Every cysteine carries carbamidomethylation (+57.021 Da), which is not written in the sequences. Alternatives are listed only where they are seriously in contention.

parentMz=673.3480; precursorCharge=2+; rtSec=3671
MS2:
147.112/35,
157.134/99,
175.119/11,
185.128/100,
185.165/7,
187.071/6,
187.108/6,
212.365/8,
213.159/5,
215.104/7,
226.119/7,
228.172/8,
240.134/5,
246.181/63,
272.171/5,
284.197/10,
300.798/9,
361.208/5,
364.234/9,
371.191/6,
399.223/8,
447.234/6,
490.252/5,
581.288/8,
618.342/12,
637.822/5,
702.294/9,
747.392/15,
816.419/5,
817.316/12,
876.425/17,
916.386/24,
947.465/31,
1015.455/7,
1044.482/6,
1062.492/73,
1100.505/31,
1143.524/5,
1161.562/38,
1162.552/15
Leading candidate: ALVDAEEKEDVK [firm, 99%]
Mods: none
Mass error: +3.1 ppm
Bonds covered: 11 of 11
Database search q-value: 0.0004
Precursor neutral mass: 1344.681 Da
Cleavage: one end was not made by the enzyme
Annotated peaks:
147.112: y1+
246.181: y2+
361.208: y3+
490.252: y4+
618.342: y5+
747.392: y6+
876.425: y7+
947.465: y8+
1062.492: y9+
1161.562: y10+
581.288: y10++
637.822: y11++
185.128: b2+
284.197: b3+
399.223: b4+
1100.505: b10+
228.172: y2-H2O+
1044.482: y9-H2O+
157.134: a2+
185.165: internal LV-CO
187.071: internal DA
187.108: internal VD-CO
213.159: internal LV
215.104: internal VD

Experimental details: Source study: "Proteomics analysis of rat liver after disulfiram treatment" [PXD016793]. The sample was sourced from Rattus norvegicus. Experimental condition: strain: Sprague-Dawley; material: liver; treatment: none (standard diet alone); dose: 0 mg/kg body weight; medium: standard diet; time: 12 weeks. Digestion was done with trypsin. The instrument in this experiment was Q Exactive; ions were fragmented by HCD.